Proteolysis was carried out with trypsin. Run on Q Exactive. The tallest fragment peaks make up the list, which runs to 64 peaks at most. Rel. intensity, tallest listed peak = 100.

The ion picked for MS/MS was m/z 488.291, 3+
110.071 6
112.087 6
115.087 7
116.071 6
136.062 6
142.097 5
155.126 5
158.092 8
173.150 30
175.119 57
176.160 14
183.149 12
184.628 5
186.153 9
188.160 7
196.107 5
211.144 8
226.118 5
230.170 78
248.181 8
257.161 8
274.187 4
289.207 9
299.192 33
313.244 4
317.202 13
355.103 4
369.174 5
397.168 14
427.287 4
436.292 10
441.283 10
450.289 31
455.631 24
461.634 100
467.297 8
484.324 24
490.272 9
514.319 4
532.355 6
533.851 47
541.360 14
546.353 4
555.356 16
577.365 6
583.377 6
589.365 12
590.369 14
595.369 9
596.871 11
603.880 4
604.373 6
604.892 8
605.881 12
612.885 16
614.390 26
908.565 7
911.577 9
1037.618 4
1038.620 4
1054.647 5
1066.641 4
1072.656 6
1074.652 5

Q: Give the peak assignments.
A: y1 +R = 175.119; y2 +V = 274.187; y4 +PI = 484.324; y7++ +PQK(+229.16) = 533.851; b1 +(+229.16)-S(+79.97) = 397.168; b4++ +PQK(+229.16) = 490.272; y1-NH3 = 158.092; y2-NH3 = 257.161; y4-NH3 = 467.297; b4-H3PO4++ = 441.283; b6-H3PO4++ = 546.353; a1 = 369.174; p-H3PO4+++ = 455.631; int. PQK(+229.16) = 583.377; R-NH3 immonium = 112.087; cleaved tag = 230.170

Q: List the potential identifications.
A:
- (+229.16)-S(+79.97)PQK(+229.16)PIVR: 0.99